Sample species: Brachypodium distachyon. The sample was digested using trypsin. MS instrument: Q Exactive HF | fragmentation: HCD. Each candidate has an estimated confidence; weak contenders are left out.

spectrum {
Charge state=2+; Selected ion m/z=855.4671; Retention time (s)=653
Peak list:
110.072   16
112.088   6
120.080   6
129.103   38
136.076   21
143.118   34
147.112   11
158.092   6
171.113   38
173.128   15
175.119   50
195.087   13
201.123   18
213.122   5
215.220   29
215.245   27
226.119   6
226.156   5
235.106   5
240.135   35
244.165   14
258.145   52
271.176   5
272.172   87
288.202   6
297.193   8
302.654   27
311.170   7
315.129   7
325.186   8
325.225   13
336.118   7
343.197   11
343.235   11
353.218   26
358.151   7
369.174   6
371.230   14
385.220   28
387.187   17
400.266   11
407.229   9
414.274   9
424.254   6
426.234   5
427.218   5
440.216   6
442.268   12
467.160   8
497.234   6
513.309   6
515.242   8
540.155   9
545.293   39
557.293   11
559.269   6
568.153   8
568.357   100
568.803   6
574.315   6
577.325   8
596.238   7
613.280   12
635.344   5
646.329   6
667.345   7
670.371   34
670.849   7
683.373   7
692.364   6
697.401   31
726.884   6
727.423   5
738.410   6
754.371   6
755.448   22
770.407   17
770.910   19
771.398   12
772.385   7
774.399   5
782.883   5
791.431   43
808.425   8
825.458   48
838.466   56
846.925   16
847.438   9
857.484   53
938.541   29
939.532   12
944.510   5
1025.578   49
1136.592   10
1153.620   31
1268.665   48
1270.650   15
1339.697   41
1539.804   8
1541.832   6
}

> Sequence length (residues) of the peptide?
It contains 16 residues.

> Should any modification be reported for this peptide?
None.

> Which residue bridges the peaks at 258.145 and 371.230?
The gap comes to 113.085. The residue that fits is leucine or isoleucine (L/I), residue mass 113.084.

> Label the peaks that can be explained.
mz,ion
175.119,y1 +R
272.172,y2 +P
400.266,y3 +K
568.357,y5 +PA
697.401,y6 +E
825.458,y7 +Q
938.541,y8 +I
1025.578,y9 +S
1153.620,y10 +Q
577.325,y10(2+)
1268.665,y11 +D
1339.697,y12 +A
1539.804,y14 +SL
770.407,y14(2+)
171.113,b2 +AV
258.145,b3 +S
371.230,b4 +L
442.268,b5 +A
557.293,b6 +D
772.385,b8 +QS
158.092,y1-NH3
808.425,y7-NH3
568.803,y10-NH3(2+)
240.135,b3-H2O
353.218,b4-H2O
424.254,b5-H2O
667.345,b7-H2O
754.371,b8-H2O
143.118,a2
343.235,a4
414.274,a5
173.128,internal SL-CO
201.123,internal SL
226.156,internal KP
297.193,internal PAK
315.129,internal ADQ
387.187,internal SLAD
426.234,internal EPAK
112.088,immonium R-NH3
770.910,y14(2+) M+1

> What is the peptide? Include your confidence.
AVSLADQSIQEPAKPR [high]

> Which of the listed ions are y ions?
y1, y2, y3, y5, y6, y7, y8, y9, y10, y11, y12 and y14.

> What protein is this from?
ThiC-associated domain-containing protein (LOC100843013, I1GPL5), residues 55 to 70.

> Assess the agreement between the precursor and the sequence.
With a calculated m/z of 855.4627, the error comes to +5.2 ppm.